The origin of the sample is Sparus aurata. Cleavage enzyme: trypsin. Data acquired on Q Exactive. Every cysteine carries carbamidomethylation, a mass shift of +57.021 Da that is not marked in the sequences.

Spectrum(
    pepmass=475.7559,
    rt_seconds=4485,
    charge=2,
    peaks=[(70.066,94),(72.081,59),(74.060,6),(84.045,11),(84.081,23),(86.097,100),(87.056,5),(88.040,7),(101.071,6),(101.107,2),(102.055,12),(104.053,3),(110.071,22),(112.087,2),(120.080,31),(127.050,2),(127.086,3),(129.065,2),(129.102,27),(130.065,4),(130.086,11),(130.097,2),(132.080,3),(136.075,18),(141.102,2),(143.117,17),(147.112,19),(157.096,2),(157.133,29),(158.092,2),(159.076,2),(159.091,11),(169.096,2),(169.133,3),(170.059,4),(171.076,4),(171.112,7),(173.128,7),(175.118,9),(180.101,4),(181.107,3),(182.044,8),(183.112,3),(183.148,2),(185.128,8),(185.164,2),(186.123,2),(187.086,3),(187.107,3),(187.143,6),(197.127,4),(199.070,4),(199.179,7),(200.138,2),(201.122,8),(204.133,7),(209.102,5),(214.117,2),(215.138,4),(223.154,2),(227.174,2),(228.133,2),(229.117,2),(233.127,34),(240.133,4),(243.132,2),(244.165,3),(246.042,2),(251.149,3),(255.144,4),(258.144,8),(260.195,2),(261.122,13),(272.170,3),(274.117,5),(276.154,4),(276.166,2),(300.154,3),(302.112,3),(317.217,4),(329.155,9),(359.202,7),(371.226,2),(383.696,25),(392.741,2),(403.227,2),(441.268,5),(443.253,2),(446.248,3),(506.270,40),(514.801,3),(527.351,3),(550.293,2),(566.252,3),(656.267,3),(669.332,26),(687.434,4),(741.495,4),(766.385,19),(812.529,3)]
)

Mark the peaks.
y1 at 175.12 | y2 at 272.17 | y3 at 359.20 | y4 at 506.27 | y5 at 669.33 | y6 at 766.39 | y6 2+ at 383.70 | b2 at 185.13 | y1-NH3 at 158.09 | y2-NH3 at 255.14 | a2 at 157.13 | int. PY-CO at 233.13 | int. PY at 261.12 | imm(P) at 70.07 | imm(L/I) at 86.10 | imm(R-NH3) at 112.09 | imm(F) at 120.08 | imm(Y) at 136.08

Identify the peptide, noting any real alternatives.
1. ALPYFSPR, 90%

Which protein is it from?
Trafficking protein particle complex subunit (TRAPPC1, A0A671V1H1), residues 138 to 145.